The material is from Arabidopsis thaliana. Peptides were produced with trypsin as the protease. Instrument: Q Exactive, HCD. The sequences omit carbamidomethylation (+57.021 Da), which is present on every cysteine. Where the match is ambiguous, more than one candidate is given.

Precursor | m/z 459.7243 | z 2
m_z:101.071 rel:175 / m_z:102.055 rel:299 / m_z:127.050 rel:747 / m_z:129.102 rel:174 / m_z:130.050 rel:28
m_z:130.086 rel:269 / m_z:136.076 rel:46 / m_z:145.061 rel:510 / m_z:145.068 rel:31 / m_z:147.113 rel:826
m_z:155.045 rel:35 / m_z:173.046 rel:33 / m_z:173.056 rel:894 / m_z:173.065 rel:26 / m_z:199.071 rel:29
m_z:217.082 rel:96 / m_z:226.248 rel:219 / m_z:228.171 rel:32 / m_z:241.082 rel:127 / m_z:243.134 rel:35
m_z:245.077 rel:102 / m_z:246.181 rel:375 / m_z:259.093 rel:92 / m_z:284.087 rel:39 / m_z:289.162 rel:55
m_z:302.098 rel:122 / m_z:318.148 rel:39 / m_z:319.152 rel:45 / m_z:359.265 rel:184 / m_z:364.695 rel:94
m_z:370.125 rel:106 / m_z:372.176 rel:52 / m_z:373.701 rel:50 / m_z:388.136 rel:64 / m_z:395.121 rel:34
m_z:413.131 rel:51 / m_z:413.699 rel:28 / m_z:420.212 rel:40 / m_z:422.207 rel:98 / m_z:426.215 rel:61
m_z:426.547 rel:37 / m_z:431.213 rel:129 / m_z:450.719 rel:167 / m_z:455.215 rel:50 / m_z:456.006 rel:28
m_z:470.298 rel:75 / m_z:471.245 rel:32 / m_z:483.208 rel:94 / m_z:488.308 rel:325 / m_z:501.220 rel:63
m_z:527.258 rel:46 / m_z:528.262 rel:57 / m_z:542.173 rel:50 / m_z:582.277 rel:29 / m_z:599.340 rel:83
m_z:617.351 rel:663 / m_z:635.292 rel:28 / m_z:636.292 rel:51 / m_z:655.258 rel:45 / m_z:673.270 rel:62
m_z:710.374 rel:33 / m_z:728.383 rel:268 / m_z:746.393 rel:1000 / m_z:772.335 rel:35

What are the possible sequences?
  GDEEELVK: 0.99

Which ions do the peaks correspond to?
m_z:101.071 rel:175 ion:unassigned / m_z:102.055 rel:299 ion:imm. E / m_z:127.050 rel:747 ion:unassigned / m_z:129.102 rel:174 ion:y1-H2O / m_z:130.050 rel:28 ion:unassigned
m_z:130.086 rel:269 ion:y1-NH3 / m_z:136.076 rel:46 ion:unassigned / m_z:145.061 rel:510 ion:a2 / m_z:145.068 rel:31 ion:unassigned / m_z:147.113 rel:826 ion:y1
m_z:155.045 rel:35 ion:b2-H2O / m_z:173.046 rel:33 ion:unassigned / m_z:173.056 rel:894 ion:b2 / m_z:173.065 rel:26 ion:unassigned / m_z:199.071 rel:29 ion:unassigned
m_z:217.082 rel:96 ion:internal DE-CO / m_z:226.248 rel:219 ion:unassigned / m_z:228.171 rel:32 ion:y2-H2O / m_z:241.082 rel:127 ion:internal EE-H2O / m_z:243.134 rel:35 ion:internal EL
m_z:245.077 rel:102 ion:internal DE / m_z:246.181 rel:375 ion:y2 / m_z:259.093 rel:92 ion:internal EE / m_z:284.087 rel:39 ion:b3-H2O / m_z:289.162 rel:55 ion:unassigned
m_z:302.098 rel:122 ion:b3 / m_z:318.148 rel:39 ion:unassigned / m_z:319.152 rel:45 ion:unassigned / m_z:359.265 rel:184 ion:y3 / m_z:364.695 rel:94 ion:y6-H2O^2+
m_z:370.125 rel:106 ion:internal EEE-H2O / m_z:372.176 rel:52 ion:internal EEL / m_z:373.701 rel:50 ion:y6^2+ / m_z:388.136 rel:64 ion:internal EEE / m_z:395.121 rel:34 ion:unassigned
m_z:413.131 rel:51 ion:b4-H2O / m_z:413.699 rel:28 ion:unassigned / m_z:420.212 rel:40 ion:unassigned / m_z:422.207 rel:98 ion:y7-H2O^2+ / m_z:426.215 rel:61 ion:unassigned
m_z:426.547 rel:37 ion:unassigned / m_z:431.213 rel:129 ion:y7^2+ / m_z:450.719 rel:167 ion:prec-H2O^2+ / m_z:455.215 rel:50 ion:unassigned / m_z:456.006 rel:28 ion:unassigned
m_z:470.298 rel:75 ion:y4-H2O / m_z:471.245 rel:32 ion:internal EELV / m_z:483.208 rel:94 ion:unassigned / m_z:488.308 rel:325 ion:y4 / m_z:501.220 rel:63 ion:internal EEEL
m_z:527.258 rel:46 ion:unassigned / m_z:528.262 rel:57 ion:unassigned / m_z:542.173 rel:50 ion:b5-H2O / m_z:582.277 rel:29 ion:unassigned / m_z:599.340 rel:83 ion:y5-H2O
m_z:617.351 rel:663 ion:y5 / m_z:635.292 rel:28 ion:unassigned / m_z:636.292 rel:51 ion:unassigned / m_z:655.258 rel:45 ion:b6-H2O / m_z:673.270 rel:62 ion:b6
m_z:710.374 rel:33 ion:unassigned / m_z:728.383 rel:268 ion:y6-H2O / m_z:746.393 rel:1000 ion:y6 / m_z:772.335 rel:35 ion:b7

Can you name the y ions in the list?
y1, y2, y3, y4, y5, y6 and y7.

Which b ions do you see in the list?
b2, b3, b6 and b7.